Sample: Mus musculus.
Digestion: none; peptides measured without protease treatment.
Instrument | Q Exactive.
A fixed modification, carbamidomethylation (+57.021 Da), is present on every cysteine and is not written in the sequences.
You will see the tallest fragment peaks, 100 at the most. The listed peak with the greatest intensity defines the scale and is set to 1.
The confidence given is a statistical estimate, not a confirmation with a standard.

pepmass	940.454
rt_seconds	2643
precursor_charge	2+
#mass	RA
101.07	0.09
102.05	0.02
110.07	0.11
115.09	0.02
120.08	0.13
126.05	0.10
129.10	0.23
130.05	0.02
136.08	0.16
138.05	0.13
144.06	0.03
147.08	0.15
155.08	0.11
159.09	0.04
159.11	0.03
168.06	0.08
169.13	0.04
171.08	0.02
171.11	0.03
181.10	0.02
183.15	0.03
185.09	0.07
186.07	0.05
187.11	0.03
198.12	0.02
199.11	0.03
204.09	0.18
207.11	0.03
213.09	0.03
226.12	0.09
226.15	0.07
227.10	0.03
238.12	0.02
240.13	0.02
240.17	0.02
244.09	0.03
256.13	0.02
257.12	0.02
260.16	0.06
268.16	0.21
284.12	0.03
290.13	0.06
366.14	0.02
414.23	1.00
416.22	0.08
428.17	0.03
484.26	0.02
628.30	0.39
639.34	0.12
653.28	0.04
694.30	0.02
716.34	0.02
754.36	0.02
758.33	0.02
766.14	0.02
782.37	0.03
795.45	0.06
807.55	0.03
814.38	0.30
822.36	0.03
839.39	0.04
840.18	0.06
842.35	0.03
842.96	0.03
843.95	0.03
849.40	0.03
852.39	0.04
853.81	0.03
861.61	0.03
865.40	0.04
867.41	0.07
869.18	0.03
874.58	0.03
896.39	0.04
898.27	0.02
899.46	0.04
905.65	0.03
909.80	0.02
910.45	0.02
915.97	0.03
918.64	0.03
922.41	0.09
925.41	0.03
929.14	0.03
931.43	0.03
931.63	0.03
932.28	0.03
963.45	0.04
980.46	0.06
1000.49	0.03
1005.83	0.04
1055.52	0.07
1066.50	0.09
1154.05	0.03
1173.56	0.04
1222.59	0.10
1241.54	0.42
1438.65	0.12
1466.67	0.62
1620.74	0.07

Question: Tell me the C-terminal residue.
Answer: Glutamine, symbol Q.

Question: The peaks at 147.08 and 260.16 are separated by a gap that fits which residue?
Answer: Peak-to-peak difference 113.08; matches leucine or isoleucine (L/I), residue mass 113.08.

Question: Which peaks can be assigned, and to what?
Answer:
- y_4, 414.23
- b_13, 1466.67
- b_11, 1241.54
- b_6, 628.30
- b_7, 814.38
- internal PGL, 268.16
- y_1, 147.08
- y_6, 639.34
- internal PG, 155.08
- y_10, 1066.50
- Q immonium, 101.07
- internal PQ, 226.12
- b_4, 416.22
- b_16++, 867.41
- b_15, 1620.74
- internal PS, 185.09
- b_9-H2O, 980.46
- y_2, 260.16
- y_8-NH3, 865.40
- internal PSQDPQ, 653.28
- W immonium, 159.09
- internal PD, 213.09
- precursor-H2O++, 931.43
- internal TP, 199.11
- b_14++, 782.37
- internal GL, 171.11
- internal PSQD, 428.17
- internal QD, 244.09
- y_1-NH3, 130.05
- internal PQ-CO, 198.12
- y_7, 754.36
- internal TP-H2O, 181.10

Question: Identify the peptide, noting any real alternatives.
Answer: RASTPDWPSQDPQPGLQ
Chance of being right: 0.99

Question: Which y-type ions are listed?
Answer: y1, y2, y4, y6, y7 and y10.

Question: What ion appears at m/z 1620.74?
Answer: The ion b_15 accounts for m/z 1620.74: the first 15 residues (RASTPDWPSQDPQPG), charge 1+.

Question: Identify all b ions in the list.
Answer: b4, b6, b7, b11, b13, b14, b15 and b16.